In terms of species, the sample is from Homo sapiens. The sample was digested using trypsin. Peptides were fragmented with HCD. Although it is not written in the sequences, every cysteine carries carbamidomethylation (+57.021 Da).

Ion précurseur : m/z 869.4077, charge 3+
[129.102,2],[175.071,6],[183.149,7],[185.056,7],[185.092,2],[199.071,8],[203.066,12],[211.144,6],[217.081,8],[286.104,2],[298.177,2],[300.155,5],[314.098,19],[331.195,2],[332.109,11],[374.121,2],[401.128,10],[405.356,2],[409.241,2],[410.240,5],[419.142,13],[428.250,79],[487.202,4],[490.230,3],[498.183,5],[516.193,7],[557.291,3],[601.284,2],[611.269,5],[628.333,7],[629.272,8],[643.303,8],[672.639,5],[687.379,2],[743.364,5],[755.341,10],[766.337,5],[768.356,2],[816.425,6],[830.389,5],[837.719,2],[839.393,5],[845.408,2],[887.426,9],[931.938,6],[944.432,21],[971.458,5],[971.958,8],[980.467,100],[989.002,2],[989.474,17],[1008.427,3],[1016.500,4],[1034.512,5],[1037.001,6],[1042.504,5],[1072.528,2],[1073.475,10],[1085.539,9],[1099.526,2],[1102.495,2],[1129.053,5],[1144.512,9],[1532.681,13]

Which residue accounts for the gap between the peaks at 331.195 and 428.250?
The interval measures 97.055 and matches proline (P), residue mass 97.053.

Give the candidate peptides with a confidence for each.
DSESPLPPLTPQAEAEGGSDAEPPSK 0.99

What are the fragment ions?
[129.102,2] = y1-H2O,[175.071,6] = a2,[183.149,7] = int PL-CO,[185.056,7] = b2-H2O,[185.092,2] = int SP,[199.071,8] = int SE-H2O,[203.066,12] = b2,[211.144,6] = int PL,[217.081,8] = int SE,[286.104,2] = ?,[298.177,2] = int SPL,[300.155,5] = ?,[314.098,19] = b3-H2O,[331.195,2] = y3,[332.109,11] = b3,[374.121,2] = ?,[401.128,10] = b4-H2O,[405.356,2] = ?,[409.241,2] = ?,[410.240,5] = y4-H2O,[419.142,13] = b4,[428.250,79] = y4,[487.202,4] = ?,[490.230,3] = ?,[498.183,5] = b5-H2O,[516.193,7] = b5,[557.291,3] = y5,[601.284,2] = a6,[611.269,5] = b6-H2O,[628.333,7] = y6,[629.272,8] = b6,[643.303,8] = ?,[672.639,5] = ?,[687.379,2] = ?,[743.364,5] = y7,[755.341,10] = ?,[766.337,5] = ?,[768.356,2] = ?,[816.425,6] = ?,[830.389,5] = y8,[837.719,2] = ?,[839.393,5] = ?,[845.408,2] = ?,[887.426,9] = ?,[931.938,6] = y19-H2O²⁺,[944.432,21] = y10,[971.458,5] = ?,[971.958,8] = ?,[980.467,100] = y20-H2O²⁺,[989.002,2] = ?,[989.474,17] = y20²⁺,[1008.427,3] = ?,[1016.500,4] = ?,[1034.512,5] = ?,[1037.001,6] = y21-H2O²⁺,[1042.504,5] = ?,[1072.528,2] = ?,[1073.475,10] = y11,[1085.539,9] = y22-H2O²⁺,[1099.526,2] = ?,[1102.495,2] = ?,[1129.053,5] = y23-H2O²⁺,[1144.512,9] = y12,[1532.681,13] = ?

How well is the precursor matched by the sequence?
By calculation the m/z is 869.4083, which means an error of -0.7 ppm.

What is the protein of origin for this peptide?
Beta-taxilin (TXLNB, Q8N3L3), residues 551 to 576.

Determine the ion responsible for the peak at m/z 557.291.
m/z 557.291 is assigned as y5, that is, the last 5 residues (EPPSK), charge 1+.